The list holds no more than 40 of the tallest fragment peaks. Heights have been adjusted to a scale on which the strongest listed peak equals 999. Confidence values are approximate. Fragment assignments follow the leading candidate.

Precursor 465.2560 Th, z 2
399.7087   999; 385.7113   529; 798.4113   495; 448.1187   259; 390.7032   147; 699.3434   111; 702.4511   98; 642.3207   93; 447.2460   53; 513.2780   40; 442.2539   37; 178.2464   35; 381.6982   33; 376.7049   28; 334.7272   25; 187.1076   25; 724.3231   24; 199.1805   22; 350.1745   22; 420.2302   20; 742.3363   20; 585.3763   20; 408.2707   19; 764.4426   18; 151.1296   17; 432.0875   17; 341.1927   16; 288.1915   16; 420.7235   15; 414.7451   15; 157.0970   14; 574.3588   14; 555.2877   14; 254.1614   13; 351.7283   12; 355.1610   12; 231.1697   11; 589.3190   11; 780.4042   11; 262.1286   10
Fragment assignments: 157.0970 [a2], 231.1697 [y2], 254.1614 [PR internal], 288.1915 [y3], 341.1927 [b3], 350.1745 [b7++], 390.7032 [b8-H2O++], 399.7087 [b8++], 513.2780 [b5], 555.2877 [PRTAE internal], 589.3190 [y6], 642.3207 [b6], 699.3434 [b7], 780.4042 [b8-H2O], 798.4113 [b8]
Best match: SPRTAEGVL
Confidence in the match: 99%
PTMs: none | Elemental formula: C39H68N12O14 | Matched intensity: 59% | Protein match: C2 domain-containing protein 3 (C2CD3, Q4AC94) | Location: 1184-1192 | Species: Homo sapiens | Residues whose order the peaks leave open: S1-R3, T4-A5

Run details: Sample source (organism): Homo sapiens. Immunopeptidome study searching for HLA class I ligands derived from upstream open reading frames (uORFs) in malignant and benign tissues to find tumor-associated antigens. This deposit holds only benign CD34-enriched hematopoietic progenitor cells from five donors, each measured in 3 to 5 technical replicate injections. Conditions of this sample: material: CD34-enriched hematopoietic progenitor cells from mobilized blood; clinical group: benign (no hematological malignancy); extract: HLA class I peptides (W6/32 immunoaffinity); method: nano-LC-MS/MS, Orbitrap Fusion Lumos, CID, positive. The peptides went into the measurement without being digested by a protease. The method of fragmentation was CID.